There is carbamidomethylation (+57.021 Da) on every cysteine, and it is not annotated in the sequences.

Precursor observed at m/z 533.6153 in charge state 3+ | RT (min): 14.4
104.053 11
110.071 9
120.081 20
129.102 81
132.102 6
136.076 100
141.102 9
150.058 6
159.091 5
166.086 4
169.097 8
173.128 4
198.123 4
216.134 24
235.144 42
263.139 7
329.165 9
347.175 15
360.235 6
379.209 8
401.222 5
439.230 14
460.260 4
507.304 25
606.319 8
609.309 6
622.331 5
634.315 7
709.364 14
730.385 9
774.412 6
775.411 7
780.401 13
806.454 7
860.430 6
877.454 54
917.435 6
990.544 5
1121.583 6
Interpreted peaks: {"y1 +F": 166.086, "y3 +GR": 379.209, "y4 +K": 507.304, "y5 +D": 622.331, "y6 +S": 709.364, "y7 +A": 780.401, "y8 +P": 877.454, "y8^2": 439.230, "y9 +I": 990.544, "y10 +M": 1121.583, "b2 +YV": 263.139, "b5 +SKM": 609.309, "y8-NH3": 860.430, "b4-H2O": 460.260, "b7-H2O^2": 401.222, "a2": 235.144, "int. PA-CO": 141.102, "int. PA": 169.097, "int. SK-H2O": 198.123, "int. SK": 216.134, "int. SKM-H2O": 329.165, "int. SKM": 347.175, "M immonium": 104.053, "F immonium": 120.081, "Y immonium": 136.076}
Candidates: {"YVSKMIPASDKGRF": "99%"}
Monoisotopic mass: 1597.8286 Da; Precursor error: -2.9 ppm; Intensity explained: 72%; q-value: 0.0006; Neutral mass: 1597.824 Da; Residues whose order the peaks leave open: Y1-V2, S3-K4, G12-R13

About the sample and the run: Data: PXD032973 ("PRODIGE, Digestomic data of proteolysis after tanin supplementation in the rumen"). This one is from Medicago x varia. Data were acquired on peptides that had not been treated with a protease.